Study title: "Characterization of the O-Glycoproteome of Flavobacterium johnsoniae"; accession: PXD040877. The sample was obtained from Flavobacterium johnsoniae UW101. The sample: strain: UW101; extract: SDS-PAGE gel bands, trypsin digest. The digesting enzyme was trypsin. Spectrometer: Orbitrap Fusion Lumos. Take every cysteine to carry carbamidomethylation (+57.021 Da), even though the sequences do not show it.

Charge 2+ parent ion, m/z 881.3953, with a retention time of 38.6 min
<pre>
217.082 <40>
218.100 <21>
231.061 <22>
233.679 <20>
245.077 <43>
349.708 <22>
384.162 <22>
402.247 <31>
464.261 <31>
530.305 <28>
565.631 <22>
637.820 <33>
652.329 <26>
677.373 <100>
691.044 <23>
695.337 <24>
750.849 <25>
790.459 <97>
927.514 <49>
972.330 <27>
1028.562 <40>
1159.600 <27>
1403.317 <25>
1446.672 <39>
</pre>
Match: DEAGN(deam)DMTHLFQINR
Reliability: 98%
Modifications: deamidation on N5 | Monoisotopic mass: 1760.7788 Da | Bonds covered: 11 of 14 | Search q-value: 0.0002 | Source protein: Uncharacterized protein (Fjoh_3246, A5FEV3) | Protein's organism: Flavobacterium johnsoniae | Observed mass: 1760.776 Da | Order not shown by the fragments: D1-E2, I13-R15
Ions assigned:
402.247 → y3
530.305 → y4
677.373 → y5
790.459 → y6
927.514 → y7
464.261 → y7(2+)
1028.562 → y8
1159.600 → y9
637.820 → y10(2+)
695.337 → y11(2+)
1446.672 → y12
245.077 → b2
972.330 → b9
750.849 → y13-17(2+)
217.082 → a2
231.061 → internal N(deam)D